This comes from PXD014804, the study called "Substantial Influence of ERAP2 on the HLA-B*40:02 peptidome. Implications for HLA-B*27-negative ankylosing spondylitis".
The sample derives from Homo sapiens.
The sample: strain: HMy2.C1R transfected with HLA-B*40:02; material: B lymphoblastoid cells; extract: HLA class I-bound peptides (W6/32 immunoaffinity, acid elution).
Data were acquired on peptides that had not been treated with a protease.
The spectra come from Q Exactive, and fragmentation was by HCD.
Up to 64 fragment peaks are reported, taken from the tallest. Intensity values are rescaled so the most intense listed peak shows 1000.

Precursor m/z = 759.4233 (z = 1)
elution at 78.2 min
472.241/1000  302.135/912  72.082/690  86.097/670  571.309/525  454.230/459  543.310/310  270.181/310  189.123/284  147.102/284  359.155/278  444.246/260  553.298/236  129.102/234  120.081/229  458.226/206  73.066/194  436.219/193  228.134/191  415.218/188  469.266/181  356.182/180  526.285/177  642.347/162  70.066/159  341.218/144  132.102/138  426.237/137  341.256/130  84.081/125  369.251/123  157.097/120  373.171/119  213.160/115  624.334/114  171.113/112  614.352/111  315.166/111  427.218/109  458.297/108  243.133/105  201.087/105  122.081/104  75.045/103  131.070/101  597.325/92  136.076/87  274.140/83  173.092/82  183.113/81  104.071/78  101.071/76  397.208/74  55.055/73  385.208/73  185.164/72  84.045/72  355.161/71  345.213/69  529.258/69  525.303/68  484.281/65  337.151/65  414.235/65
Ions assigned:
y2 189.123
y4 345.213
y5 458.297
b3 302.135
b4 415.218
b5 472.241
b6 571.309
b7 642.347
y2-H2O 171.113
y3-H2O 270.181
b4-H2O 397.208
b5-H2O 454.230
b6-H2O 553.298
b7-H2O 624.334
a3 274.140
a5 444.246
a6 543.310
a7 614.352
internal GV-CO 129.102
internal GV 157.097
internal VL-CO 185.164
internal VL 213.160
internal GVA 228.134
internal LGVA 341.218
internal VLGV 369.251
internal DVLG 385.208
imm(V) 72.082
imm(L/I) 86.097
Assignment: SDVLGVAV, probability 0.99
Formula: C33H58N8O12; Calculated mass: 758.4174 Da; Mass error: -1.8 ppm; Backbone bonds with an ion: 5 of 7; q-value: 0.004; Species: Homo sapiens; Stretches of unproven order: S1-V3